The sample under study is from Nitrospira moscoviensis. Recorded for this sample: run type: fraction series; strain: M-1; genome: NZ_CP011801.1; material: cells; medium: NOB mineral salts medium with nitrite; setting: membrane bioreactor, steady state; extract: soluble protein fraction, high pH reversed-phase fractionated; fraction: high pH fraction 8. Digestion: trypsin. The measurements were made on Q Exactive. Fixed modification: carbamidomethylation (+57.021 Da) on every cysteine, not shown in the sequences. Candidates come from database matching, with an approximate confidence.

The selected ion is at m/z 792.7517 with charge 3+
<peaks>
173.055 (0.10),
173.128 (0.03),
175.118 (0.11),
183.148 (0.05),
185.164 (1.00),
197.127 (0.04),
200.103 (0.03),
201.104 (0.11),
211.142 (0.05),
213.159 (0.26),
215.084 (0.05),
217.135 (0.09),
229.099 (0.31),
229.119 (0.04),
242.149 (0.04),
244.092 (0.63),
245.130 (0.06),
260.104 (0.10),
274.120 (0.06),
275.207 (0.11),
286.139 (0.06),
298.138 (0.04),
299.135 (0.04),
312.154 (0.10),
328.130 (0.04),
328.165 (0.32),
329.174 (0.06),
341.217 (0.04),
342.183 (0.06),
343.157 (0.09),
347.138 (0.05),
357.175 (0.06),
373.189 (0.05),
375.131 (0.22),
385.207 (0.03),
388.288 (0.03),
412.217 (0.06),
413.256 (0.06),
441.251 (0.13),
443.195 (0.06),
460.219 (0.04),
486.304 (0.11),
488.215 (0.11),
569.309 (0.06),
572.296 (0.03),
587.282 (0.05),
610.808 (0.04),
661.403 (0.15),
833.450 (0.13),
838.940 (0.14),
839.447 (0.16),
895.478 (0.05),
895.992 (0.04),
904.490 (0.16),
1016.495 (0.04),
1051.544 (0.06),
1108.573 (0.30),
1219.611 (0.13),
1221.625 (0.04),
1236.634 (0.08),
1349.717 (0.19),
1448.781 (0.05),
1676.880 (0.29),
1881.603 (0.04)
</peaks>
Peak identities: 275.207 -> y2 +KK, 388.288 -> y3 +L, 661.403 -> y5 +CL, 833.450 -> y7 +GD, 904.490 -> y8 +A, 1051.544 -> y9 +F, 1108.573 -> y10 +G, 1236.634 -> y11 +Q, 1349.717 -> y12 +L, 1448.781 -> y13 +V, 1676.880 -> y15 +PM, 838.940 -> y15++, 895.478 -> y16++ +L, 213.159 -> b2 +VI, 385.207 -> b4 +DG, 587.282 -> b6 +AM, 1219.611 -> y11-NH3, 185.164 -> a2, 173.055 -> DG internal, 183.148 -> LP-CO internal, 201.104 -> PM-CO internal, 211.142 -> LP internal, 217.135 -> ML-CO internal, 229.099 -> PM internal, 229.119 -> ID internal, 242.149 -> LQ internal, 244.092 -> DGA internal, 245.130 -> ML internal, 260.104 -> GAM internal, 274.120 -> CL internal, 286.139 -> IDG internal, 328.165 -> PMV internal, 341.217 -> VLQ internal, 342.183 -> MLP internal, 357.175 -> IDGA internal, 373.189 -> GAML internal, 375.131 -> DGAM internal, 441.251 -> LPMV internal, 569.309 -> PMVLQ internal, 839.447 -> y15++ M+1
Candidate sequences:
#1 VIDGAMLPMVLQGFAGDCLLKK | 0.99
Mods: only the fixed ones; Molecular formula: C106H178N26O29S3; Bond coverage: 14 of 21; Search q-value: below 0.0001; Observed mass: 2375.233 Da; Stretches of unproven order: V1-I2, D3-G4, A5-M6, P8-M9, G16-D17, C18-L19